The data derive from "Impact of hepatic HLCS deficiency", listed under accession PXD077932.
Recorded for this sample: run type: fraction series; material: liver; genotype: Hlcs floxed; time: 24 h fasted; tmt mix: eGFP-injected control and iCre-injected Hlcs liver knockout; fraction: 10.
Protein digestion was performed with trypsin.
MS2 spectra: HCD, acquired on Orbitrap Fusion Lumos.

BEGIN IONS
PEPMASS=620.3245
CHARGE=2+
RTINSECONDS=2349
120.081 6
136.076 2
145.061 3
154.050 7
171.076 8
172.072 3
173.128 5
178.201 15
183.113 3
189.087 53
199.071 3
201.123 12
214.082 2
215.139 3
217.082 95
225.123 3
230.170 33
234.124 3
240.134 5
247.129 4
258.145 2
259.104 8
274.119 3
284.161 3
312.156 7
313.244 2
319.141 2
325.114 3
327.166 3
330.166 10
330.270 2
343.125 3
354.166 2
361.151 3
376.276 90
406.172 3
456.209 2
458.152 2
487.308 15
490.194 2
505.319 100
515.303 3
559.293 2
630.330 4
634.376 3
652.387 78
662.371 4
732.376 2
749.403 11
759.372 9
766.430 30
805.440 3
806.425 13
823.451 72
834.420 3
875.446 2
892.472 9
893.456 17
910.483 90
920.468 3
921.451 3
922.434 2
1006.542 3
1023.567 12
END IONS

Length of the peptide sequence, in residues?
Residue count: 9.

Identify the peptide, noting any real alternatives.
* SELSGNFEK(+229.16) | 99%

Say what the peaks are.
376.276 y(1), 505.319 y(2), 652.387 y(3), 766.430 y(4), 823.451 y(5), 910.483 y(6), 1023.567 y(7), 217.082 b(2), 330.166 b(3), 487.308 y(2)-H2O, 634.376 y(3)-H2O, 749.403 y(4)-NH3, 805.440 y(5)-H2O, 806.425 y(5)-NH3, 892.472 y(6)-H2O, 893.456 y(6)-NH3, 1006.542 y(7)-NH3, 199.071 b(2)-H2O, 312.156 b(3)-H2O, 456.209 b(5)-H2O, 189.087 a(2), 145.061 internal SG, 172.072 internal GN, 173.128 internal LS-CO, 183.113 internal LS-H2O, 201.123 internal LS, 240.134 internal LSG-H2O, 258.145 internal LSG, 259.104 internal SGN, 319.141 internal GNF, 406.172 internal SGNF, 120.081 Imm-F, 230.170 cleaved tag

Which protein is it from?
Annexin A11 (Anxa11, P97384), residues 254 to 262.

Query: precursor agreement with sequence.
The m/z should be 620.3246 in theory, so the error is -0.1 ppm.